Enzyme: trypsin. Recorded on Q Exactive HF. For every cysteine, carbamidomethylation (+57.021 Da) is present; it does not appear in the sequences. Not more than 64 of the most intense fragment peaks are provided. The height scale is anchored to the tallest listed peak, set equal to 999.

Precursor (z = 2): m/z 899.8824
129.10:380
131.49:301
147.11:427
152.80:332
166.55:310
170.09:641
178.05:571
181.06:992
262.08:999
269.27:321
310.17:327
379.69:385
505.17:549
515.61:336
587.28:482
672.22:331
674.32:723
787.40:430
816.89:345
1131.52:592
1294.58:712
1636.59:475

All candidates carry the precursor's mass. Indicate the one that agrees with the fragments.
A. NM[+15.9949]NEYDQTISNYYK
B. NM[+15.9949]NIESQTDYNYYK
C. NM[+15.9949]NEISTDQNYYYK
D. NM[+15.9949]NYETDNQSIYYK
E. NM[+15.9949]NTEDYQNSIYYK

A. Looking at matched b and y ions, we get 9 for A, 4 for B, 5 for C, 4 for D and 4 for E.

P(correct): 99%
Fragment assignments:
147.11,y1
310.17,y2
587.28,y4
674.32,y5
787.40,y6
1131.52,y9
1294.58,y10
262.08,b2
505.17,b4
129.10,y1-H2O